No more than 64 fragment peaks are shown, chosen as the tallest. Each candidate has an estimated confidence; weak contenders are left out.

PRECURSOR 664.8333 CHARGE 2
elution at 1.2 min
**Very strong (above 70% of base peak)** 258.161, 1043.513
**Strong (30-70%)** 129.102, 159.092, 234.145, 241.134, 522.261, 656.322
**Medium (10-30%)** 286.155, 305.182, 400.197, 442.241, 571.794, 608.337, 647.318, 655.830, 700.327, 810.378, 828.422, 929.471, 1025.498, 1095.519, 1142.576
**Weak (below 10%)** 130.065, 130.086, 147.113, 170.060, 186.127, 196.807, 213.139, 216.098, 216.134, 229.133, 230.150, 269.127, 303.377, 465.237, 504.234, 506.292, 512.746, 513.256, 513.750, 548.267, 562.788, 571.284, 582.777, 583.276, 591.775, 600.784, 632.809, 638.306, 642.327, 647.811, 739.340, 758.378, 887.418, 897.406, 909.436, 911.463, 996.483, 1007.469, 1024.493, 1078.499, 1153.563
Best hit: WVNTKEEHASK (very high)
Modified residues: none; Chemical formula: C58H89N17O19; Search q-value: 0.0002; Residues the ladder does not order: none
Peak labels: y1-H2O at 129.102; y1-NH3 at 130.086; y1 at 147.113; immonium W at 159.092; int. NT at 216.098; y2-H2O at 216.134; int. TK at 230.150; y2 at 234.145; a2 at 258.161; b2 at 286.155; y3 at 305.182; b3 at 400.197; y4 at 442.241; y8^2 at 465.237; b8-NH3^2 at 504.234; b8^2 at 512.746; y9-H2O^2 at 513.256; y9-NH3^2 at 513.750; y9^2 at 522.261; b9^2 at 548.267; y10-H2O^2 at 562.788; y5 at 571.284; y10^2 at 571.794; b10-H2O^2 at 582.777; b10-H2O^2+i at 583.276; b10^2 at 591.775; precursor-H2O^2 at 655.830; precursor-NH3^2 at 656.322; y6 at 700.327; b6 at 758.378; y7 at 828.422; y8-H2O at 911.463; y8 at 929.471; b8-NH3 at 1007.469; b8 at 1024.493; y9-H2O at 1025.498; y9 at 1043.513; b9-NH3 at 1078.499; b9 at 1095.519; y10 at 1142.576

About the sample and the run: Proteins were digested with trypsin. The fragments were produced by HCD.